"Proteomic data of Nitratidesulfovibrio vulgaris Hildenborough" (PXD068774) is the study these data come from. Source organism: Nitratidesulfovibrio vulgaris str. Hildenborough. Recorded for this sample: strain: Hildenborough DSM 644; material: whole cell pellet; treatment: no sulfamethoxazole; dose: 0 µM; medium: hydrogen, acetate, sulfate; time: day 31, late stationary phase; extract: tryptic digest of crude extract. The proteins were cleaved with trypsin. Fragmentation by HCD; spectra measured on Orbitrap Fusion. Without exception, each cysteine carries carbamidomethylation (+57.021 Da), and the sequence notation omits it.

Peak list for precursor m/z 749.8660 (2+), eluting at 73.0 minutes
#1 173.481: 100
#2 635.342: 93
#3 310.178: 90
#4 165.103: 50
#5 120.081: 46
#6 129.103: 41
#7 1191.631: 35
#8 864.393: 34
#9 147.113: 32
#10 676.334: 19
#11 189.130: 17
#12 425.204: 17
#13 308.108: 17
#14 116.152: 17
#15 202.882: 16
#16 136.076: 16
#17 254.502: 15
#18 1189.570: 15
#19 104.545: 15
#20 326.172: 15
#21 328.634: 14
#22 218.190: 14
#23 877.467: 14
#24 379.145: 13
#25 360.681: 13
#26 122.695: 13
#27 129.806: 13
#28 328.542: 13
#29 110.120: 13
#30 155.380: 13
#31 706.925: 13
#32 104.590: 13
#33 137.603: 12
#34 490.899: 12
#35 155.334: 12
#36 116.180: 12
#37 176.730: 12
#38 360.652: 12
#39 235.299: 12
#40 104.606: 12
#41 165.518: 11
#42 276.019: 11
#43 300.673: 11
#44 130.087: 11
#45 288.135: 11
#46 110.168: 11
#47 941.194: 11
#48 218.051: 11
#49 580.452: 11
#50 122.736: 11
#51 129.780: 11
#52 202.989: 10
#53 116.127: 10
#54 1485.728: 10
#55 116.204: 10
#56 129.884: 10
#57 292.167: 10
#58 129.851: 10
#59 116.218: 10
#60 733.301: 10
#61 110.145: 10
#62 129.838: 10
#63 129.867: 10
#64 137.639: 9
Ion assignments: 147.113: y1 | 310.178: y2 | 425.204: y3 | 635.342: y5 | 877.467: y7 | 1191.631: y10 | 676.334: y11^2 | 308.108: b2 | 379.145: b3 | 864.393: b7 | 1189.570: b10 | 129.103: y1-H2O | 130.087: y1-NH3 | 292.167: y2-H2O | 733.301: b6-H2O | 326.172: int(PID) | 120.081: imm(F) | 136.076: imm(Y)
Proposed peptide: FCADKELPIDYK, 99%
Explained intensity: 44% | Backbone bonds with an ion: 8 of 11 | Protein: Small ribosomal subunit protein bS18 (rpsR, Q72DH2) | Measured neutral mass: 1497.717 Da